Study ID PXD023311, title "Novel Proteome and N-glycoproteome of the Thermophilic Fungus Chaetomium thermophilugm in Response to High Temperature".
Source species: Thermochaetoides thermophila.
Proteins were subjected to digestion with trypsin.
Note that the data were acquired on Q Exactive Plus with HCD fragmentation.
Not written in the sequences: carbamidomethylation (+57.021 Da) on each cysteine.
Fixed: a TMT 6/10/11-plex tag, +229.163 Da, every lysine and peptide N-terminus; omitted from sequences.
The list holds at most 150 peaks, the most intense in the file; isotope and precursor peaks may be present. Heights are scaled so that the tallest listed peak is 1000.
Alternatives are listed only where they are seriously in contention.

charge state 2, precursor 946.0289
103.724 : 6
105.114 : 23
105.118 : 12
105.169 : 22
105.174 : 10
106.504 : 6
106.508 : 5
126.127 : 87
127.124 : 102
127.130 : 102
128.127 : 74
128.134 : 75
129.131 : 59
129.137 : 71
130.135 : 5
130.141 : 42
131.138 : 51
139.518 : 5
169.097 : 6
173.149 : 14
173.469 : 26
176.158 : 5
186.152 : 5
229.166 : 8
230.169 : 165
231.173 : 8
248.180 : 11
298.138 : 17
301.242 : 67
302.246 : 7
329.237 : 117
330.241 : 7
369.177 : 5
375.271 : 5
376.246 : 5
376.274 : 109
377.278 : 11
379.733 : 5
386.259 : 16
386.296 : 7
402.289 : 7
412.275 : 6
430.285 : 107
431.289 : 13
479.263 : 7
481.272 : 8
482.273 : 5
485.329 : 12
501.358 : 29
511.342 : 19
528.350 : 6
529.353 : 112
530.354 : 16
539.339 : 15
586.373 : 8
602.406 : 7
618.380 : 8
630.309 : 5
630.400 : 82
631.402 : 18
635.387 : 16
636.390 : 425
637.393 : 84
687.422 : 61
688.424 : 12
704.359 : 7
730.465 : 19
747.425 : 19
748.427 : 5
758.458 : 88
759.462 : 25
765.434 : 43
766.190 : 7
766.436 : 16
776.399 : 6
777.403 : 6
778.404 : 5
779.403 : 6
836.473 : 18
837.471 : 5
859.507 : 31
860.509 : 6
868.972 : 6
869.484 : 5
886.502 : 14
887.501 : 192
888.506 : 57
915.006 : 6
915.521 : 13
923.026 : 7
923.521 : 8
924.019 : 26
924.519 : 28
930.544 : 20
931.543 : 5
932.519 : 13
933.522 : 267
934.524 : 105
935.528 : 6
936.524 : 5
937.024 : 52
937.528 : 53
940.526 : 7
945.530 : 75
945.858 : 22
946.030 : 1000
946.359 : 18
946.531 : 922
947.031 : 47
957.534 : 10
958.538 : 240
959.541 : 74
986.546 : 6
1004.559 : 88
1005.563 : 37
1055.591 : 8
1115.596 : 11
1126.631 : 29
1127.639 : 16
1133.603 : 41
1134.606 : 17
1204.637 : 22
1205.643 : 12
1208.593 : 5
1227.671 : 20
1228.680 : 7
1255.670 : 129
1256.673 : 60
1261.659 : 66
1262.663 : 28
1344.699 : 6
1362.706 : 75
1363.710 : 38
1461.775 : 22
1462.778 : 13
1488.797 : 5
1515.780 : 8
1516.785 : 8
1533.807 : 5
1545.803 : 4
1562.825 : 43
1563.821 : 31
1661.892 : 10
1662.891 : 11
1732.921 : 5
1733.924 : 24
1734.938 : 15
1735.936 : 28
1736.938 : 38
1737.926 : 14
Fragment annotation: prec++ 946.03 | prec++ iso1 946.53 | y3 636.39 | y6 933.52 | b8 958.54 | b7 887.50 | cleaved tag 230.17 | b11 1255.67 | b1 329.24 | b3 529.35 | y1 376.27 | b2 430.29 | y6 iso1 934.52 | reporter ion 127.13 | reporter ion 127.12 | b6 758.46 | y7 1004.56 | reporter ion 126.13 | y3 iso1 637.39 | b4 630.40 | y11 1362.71 | reporter ion 128.13 | b8 iso1 959.54 | reporter ion 128.13 | reporter ion 129.14 | a1 301.24 | y10 1261.66 | b5 687.42 | b11 iso1 1256.67 | reporter ion 129.13 | b7 iso1 888.51 | prec-H2O++ iso1 937.53 | prec-H2O++ 937.02 | reporter ion 131.14 | prec++ iso2 947.03 | y4 765.43 | y13 1562.83 | reporter ion 130.14 | y8 1133.60 | y11 iso1 1363.71 | y7 iso1 1005.56 | a7 859.51 | y13 iso1 1563.82 | b10 1126.63 | a3 501.36 | y10 iso1 1262.66 | b6 iso1 759.46 | y9 1204.64 | y12 1461.78 | a11 1227.67 | a8 930.54 | y4-H2O 747.43 | b3-H2O 511.34 | a6 730.47 | y5 836.47 | b4 iso1 631.40 | int EAP 298.14 | y8 iso1 1134.61 | y4 iso1 766.44 | b3 iso1 530.35 | b10 iso1 1127.64 | y2 539.34 | y12 iso1 1462.78 | b2 iso1 431.29 | b5 iso1 688.42 | y9 iso1 1205.64 | y8-H2O 1115.60 | y1 iso1 377.28 | b9 1055.59 | b13 iso1 1516.79 | b13 1515.78 | y3-H2O 618.38 | cleaved tag iso1 231.17 | a11 iso1 1228.68 | a4 602.41 | a1 iso1 302.25 | b8-H2O 940.53 | a2 402.29 | b1 iso1 330.24 | y11-H2O 1344.70 | a7 iso1 860.51 | b2-H2O 412.28 | y7-H2O 986.55 | y6 iso2 935.53 | int AP 169.10 | reporter ion 130.14 | a8 iso1 931.54 | y4-H2O iso1 748.43 | int AEAP 369.18 | y5 iso1 837.47 | y6 iso3 936.52 | y13-NH3 1545.80
Assignment: VTVTGAEAPAEPYK (confidence 0.99)
Mods: only the fixed ones
Calculated monoisotopic mass: 1890.0504 Da
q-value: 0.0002
From protein: glutamate--tRNA ligase (CTHT_0024950, G0S5P0)
Neutral mass: 1890.043 Da
Order not fixed by the main ion series: none